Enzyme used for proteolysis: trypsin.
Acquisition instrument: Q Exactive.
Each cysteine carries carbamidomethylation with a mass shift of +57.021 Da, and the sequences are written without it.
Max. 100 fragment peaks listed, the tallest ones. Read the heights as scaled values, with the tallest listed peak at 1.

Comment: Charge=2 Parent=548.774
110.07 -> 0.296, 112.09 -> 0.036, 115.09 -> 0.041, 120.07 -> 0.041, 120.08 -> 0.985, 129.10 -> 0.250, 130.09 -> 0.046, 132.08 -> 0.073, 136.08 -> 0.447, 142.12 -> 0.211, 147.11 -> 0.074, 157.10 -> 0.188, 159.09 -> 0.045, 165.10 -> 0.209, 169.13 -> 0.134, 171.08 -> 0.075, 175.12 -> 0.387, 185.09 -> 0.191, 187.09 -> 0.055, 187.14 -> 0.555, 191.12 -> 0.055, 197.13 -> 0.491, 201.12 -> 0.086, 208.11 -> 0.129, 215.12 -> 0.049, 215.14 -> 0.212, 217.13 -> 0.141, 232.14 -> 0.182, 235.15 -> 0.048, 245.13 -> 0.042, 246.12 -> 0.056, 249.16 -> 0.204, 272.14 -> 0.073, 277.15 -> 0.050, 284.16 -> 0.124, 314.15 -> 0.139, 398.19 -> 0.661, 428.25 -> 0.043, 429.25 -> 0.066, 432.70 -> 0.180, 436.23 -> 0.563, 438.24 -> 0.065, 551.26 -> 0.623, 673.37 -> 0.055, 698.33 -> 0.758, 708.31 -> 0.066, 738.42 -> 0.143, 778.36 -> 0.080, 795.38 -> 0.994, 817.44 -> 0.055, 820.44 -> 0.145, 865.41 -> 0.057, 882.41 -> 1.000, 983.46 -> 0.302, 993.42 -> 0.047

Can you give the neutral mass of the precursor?
1095.533 Da = 2 × (m/z − 1.00728).

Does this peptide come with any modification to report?
No, none.

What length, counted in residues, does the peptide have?
Residue count: 9.

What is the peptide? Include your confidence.
LTSPFDFNR
ID confidence: high, 99%

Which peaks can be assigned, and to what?
112.09 = immonium R-NH3, 120.08 = immonium F, 157.10 = int(SP-CO), 175.12 = y1, 185.09 = int(SP), 187.14 = a2, 197.13 = b2-H2O, 215.14 = b2, 217.13 = int(PF-CO), 245.13 = int(PF), 272.14 = y2-NH3, 284.16 = b3-H2O, 398.19 = y6²⁺, 432.70 = y7-H2O²⁺, 436.23 = y3, 551.26 = y4, 698.33 = y5, 778.36 = y6-NH3, 795.38 = y6, 882.41 = y7, 983.46 = y8

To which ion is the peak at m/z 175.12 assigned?
The peak at m/z 175.12 comes from y1, that is, the last residue (R), charge 1+.

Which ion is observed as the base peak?
m/z 882.41 is assigned as y7, that is, the last 7 residues (SPFDFNR), charge 1+.